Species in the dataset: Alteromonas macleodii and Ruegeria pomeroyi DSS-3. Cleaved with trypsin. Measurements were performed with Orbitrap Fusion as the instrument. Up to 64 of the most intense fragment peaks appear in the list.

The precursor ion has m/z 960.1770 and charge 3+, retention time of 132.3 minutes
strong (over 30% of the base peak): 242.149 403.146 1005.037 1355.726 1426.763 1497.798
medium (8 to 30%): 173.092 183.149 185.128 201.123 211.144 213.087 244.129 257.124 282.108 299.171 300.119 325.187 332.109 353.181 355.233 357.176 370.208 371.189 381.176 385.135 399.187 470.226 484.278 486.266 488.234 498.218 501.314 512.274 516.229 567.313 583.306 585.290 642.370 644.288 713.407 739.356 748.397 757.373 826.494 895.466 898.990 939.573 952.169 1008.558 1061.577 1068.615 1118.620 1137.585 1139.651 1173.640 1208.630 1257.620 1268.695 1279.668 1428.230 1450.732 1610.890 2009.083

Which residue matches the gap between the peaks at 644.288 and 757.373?
A gap of 113.085 fits leucine or isoleucine (L/I), residue mass 113.084.

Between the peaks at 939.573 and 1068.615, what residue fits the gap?
The distance between the peaks is 129.042, which fits the residue mass of glutamate (E), 129.043.

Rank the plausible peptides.
ATDDIQLIPDSVLAASEAELLARPNQK
Estimated confidence: firm

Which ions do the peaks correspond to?
y19 2+ = 1005.037, b4 = 403.146, y14 = 1497.798, y12 = 1355.726, y13 = 1426.763, internal IQ = 242.149, internal IP-CO = 183.149, y20 2+ = 1061.577, b5 = 516.229, b7 = 757.373, y15 = 1610.890, a5 = 488.234, y10 = 1139.651, internal PDS = 300.119, internal IQL = 355.233, internal IP = 211.144, internal PDSV = 399.187, internal TDD = 332.109, b2 = 173.092, y4 = 486.266, y6 = 713.407, internal PDSVLA = 583.306, b6 = 644.288, internal PDSVL = 512.274, y11 = 1268.695, y9 = 1068.615, y5 = 642.370, internal PD = 213.087, y7 = 826.494, b5-H2O = 498.218, internal PDS-H2O = 282.108, b7-H2O = 739.356, y8 = 939.573, b4-H2O = 385.135, internal LA = 185.128, y17 2+ = 898.990, y22-NH3 2+ = 1173.640, internal DIQ = 357.176

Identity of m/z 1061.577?
The ion y20 2+ accounts for m/z 1061.577: the last 20 residues (IPDSVLAASEAELLARPNQK), charge 2+.

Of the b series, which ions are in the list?
b2, b4, b5, b6 and b7.